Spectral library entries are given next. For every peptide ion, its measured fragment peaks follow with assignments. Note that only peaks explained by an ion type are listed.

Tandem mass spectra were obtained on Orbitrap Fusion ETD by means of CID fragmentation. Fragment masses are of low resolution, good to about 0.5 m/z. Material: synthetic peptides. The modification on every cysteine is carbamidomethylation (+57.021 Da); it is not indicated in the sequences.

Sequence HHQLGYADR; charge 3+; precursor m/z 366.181
135.98 169 imm. Y
175.09 248 y1
202.21 139 b3^2
258.64 666 b4^2
275.07 241 b2
287.25 869 b5^2
290.11 152 y2
361.14 664 y3
385.13 213 b3-18
403.07 546 b3
411.77 124 y7^2
461.63 194 b8^2
516.28 113 b4
524.24 482 y4
525.23 103 y4 iso1
573.20 282 b5
574.30 73 b5 iso1
581.28 999 y5
582.25 267 y5 iso1
P(correct): 99%

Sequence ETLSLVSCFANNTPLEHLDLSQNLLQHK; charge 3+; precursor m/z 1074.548
893.28 247 y15^2
943.78 131 y16^2
960.49 90 y25^3
967.64 53 y8
968.60 31 y8 iso1
1000.83 88 y17^2
1057.86 246 y18^2
1080.73 44 y9
1093.31 147 y19^2
1166.95 230 y20^2
1195.79 35 y10
1247.05 295 y21^2
1281.53 118 y22-18^2 or y22-17^2
1290.54 999 y22^2
1340.06 440 y23^2
1396.62 130 y24^2 or b25-18^2
1437.74 32 b13
1440.13 133 y25^2
P(correct): 99%